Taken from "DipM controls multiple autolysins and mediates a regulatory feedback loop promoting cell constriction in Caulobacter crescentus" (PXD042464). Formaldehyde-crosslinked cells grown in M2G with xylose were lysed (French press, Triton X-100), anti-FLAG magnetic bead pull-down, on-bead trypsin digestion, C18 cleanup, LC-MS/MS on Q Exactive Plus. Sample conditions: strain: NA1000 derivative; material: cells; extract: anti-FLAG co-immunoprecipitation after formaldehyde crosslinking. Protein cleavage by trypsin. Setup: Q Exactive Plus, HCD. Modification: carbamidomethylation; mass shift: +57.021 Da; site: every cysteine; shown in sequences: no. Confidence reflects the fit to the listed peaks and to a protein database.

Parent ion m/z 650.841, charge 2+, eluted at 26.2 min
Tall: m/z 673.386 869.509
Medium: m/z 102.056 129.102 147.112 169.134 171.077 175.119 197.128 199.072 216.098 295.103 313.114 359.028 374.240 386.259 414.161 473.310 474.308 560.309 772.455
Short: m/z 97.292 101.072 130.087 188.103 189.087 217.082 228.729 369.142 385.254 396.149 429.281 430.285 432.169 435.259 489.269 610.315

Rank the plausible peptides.
ESNTPVIADGGIK, 99%

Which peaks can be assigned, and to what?
y1: 147.112
y4: 374.240
y5: 489.269
y6: 560.309
y7: 673.386
y8: 772.455
y9: 869.509
y9 2+: 435.259
b2: 217.082
b4: 432.169
y1-H2O: 129.102
y1-NH3: 130.087
b2-H2O: 199.072
b3-H2O: 313.114
b4-H2O: 414.161
a1: 102.056
a2: 189.087
internal PV-CO: 169.134
internal NT-CO: 188.103
internal PV: 197.128
internal NT: 216.098

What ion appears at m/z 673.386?
m/z 673.386 is assigned as y7, that is, the last 7 residues (IADGGIK), charge 1+.